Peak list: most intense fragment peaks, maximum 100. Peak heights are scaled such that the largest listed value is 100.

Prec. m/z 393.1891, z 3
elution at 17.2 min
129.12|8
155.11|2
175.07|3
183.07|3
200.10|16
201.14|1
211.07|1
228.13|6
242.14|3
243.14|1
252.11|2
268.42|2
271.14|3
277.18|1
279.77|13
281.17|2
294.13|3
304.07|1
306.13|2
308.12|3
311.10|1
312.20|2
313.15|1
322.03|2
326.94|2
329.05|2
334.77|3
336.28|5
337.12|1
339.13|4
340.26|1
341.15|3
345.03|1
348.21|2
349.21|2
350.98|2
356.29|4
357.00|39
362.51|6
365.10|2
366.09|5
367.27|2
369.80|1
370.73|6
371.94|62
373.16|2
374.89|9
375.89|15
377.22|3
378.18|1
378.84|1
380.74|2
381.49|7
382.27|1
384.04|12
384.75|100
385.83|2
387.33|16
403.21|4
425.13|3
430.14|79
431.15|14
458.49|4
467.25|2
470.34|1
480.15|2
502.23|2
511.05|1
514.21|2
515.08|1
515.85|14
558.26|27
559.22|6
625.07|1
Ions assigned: y1 at 175.07, y2-H2O at 294.13, y2 at 312.20, y5 2+ at 334.77, b6 2+ at 377.22, precursor-H2O 3+ at 387.33, y6 2+ at 403.21, y8 2+ at 515.85
Proposed peptides:
1. M[+15.9949]PQHDQLHR [high]
Chemical formula: C48H76N18O15S
Mass error: -0.3 ppm
Share of listed intensity explained: 8%
Protein: 33 kDa chaperonin (hslO, P0A6Y7)
Residues: 1-9
Measured neutral mass: 1176.545 Da
Order not fixed by the main ion series: P2-Q3, D5-Q6

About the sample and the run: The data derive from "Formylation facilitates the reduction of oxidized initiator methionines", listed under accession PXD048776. Organism: Escherichia coli. In vitro reduction of oxidized formylated substrate by MsrA or MsrB; peptides analysed on a 30 cm C18 nanoLC column with an Easy nLC-1200 coupled to an Orbitrap Fusion Lumos, positive mode, data-dependent acquisition with CID ion-trap MS2. The sample: method: C18 nanoLC, Orbitrap Fusion Lumos, positive mode, DDA CID. Enzyme used for proteolysis: trypsin. Ion dissociation was performed by CID. Fragments were measured at unit resolution, so match them within 0.5 m/z.